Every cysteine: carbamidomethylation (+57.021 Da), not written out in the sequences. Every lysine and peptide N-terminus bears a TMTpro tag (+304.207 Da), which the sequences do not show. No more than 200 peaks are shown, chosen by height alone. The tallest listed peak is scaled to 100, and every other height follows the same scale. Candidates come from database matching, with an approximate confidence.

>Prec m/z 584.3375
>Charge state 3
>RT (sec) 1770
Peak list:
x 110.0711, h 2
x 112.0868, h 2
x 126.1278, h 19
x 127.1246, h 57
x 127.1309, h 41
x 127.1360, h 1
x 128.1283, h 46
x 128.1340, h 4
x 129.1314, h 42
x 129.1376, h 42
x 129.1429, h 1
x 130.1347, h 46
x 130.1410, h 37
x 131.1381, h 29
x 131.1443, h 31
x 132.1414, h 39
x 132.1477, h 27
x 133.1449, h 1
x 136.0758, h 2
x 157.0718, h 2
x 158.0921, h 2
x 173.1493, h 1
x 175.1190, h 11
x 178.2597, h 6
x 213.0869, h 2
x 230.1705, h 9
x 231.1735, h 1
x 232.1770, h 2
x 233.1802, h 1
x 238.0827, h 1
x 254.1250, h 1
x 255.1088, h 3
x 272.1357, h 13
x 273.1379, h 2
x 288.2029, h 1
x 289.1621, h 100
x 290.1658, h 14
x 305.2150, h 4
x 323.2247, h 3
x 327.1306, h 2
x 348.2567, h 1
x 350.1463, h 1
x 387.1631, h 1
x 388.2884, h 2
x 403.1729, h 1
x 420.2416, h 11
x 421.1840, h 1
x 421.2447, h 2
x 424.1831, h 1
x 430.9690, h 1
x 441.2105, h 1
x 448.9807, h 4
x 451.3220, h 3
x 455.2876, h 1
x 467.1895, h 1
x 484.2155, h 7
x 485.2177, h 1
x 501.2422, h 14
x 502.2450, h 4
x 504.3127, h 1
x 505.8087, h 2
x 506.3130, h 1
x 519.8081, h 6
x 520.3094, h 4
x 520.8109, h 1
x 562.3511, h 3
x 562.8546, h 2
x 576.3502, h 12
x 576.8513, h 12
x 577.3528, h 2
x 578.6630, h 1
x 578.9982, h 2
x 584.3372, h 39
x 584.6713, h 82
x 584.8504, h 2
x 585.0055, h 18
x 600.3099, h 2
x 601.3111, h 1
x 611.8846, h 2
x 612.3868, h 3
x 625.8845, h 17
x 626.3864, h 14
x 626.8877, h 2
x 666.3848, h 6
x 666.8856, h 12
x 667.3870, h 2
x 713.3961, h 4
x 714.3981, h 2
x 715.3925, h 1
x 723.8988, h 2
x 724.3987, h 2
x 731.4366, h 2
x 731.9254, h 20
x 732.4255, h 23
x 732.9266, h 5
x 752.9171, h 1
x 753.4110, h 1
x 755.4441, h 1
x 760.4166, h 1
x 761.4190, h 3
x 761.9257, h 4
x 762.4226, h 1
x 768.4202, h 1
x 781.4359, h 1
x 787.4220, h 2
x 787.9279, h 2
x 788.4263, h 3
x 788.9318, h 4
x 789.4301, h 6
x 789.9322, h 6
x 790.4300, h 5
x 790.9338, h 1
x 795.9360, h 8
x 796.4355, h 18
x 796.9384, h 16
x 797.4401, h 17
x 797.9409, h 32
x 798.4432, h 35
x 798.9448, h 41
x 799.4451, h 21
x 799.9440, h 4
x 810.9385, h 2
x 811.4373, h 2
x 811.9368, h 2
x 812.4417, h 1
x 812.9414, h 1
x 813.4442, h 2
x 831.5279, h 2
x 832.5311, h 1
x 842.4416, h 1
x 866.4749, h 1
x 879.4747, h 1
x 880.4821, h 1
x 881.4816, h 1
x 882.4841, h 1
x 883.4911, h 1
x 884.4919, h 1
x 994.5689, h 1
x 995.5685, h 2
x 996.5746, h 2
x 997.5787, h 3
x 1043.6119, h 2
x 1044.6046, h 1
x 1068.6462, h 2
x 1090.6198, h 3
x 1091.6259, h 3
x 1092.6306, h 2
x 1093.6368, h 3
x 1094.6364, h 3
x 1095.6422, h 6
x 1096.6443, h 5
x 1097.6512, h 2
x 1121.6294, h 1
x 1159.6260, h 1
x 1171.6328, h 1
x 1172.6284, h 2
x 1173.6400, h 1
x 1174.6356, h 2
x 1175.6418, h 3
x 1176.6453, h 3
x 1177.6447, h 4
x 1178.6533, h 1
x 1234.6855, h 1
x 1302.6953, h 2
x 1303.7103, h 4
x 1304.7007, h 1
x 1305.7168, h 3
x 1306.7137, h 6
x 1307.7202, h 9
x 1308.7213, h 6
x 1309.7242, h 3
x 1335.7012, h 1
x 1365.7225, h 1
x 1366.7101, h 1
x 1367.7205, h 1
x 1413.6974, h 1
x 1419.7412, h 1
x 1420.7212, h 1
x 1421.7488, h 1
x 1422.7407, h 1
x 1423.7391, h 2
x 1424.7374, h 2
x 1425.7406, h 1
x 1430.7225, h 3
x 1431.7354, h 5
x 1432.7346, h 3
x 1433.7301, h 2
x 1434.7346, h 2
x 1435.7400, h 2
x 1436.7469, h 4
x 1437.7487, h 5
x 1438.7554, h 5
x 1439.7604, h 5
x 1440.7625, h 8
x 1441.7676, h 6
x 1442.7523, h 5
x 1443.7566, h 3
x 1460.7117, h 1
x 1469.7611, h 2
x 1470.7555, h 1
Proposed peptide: N(deam)GKELVPDNR
Probability correct: 0.99
Mods: deamidation on N1; Monoisotopic mass: 1749.9870 Da; Explained intensity: 57%; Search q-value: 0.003; From protein: Myosin-binding protein C, cardiac-type (Mybpc3, O70468); Neutral mass: 1749.991 Da
Annotated peaks:
175.12 y1
289.16 y2
501.24 y4
600.31 y5
713.40 y6
842.44 y7
666.38 y9++
420.24 b1
455.29 b3++
519.81 b4++
576.35 b5++
625.88 b6++
731.93 b8++
158.09 y1-NH3
272.14 y2-NH3
387.16 y3-NH3
484.22 y4-NH3
578.66 precursor-NH3+++
584.34 precursor+++
327.13 internal PDN
112.09 imm(R-NH3)
305.22 whole tag
126.13 reporter
127.12 reporter
127.13 reporter
127.14 reporter
128.13 reporter
128.13 reporter
129.13 reporter
129.14 reporter
129.14 reporter
130.13 reporter
130.14 reporter
131.14 reporter
131.14 reporter
132.14 reporter
132.15 reporter
133.14 reporter
273.14 y2-NH3 isotope
290.17 y2 isotope
421.24 b1 isotope
485.22 y4-NH3 isotope
502.25 y4 isotope
520.31 b4++ isotope
520.81 b4++ 2nd isotope
576.85 b5++ isotope
577.35 b5++ 2nd isotope
601.31 y5 isotope
626.39 b6++ isotope
626.89 b6++ 2nd isotope
714.40 y6 isotope
732.43 b8++ isotope
732.93 b8++ 2nd isotope

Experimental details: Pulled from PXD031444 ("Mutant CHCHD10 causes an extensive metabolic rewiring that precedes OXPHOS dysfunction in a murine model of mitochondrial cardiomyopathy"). The sample was taken from Mus musculus. Conditions of this sample: material: heart. Digestion: trypsin. The mass spectrometer used was Orbitrap Fusion Lumos, with HCD as the fragmentation method.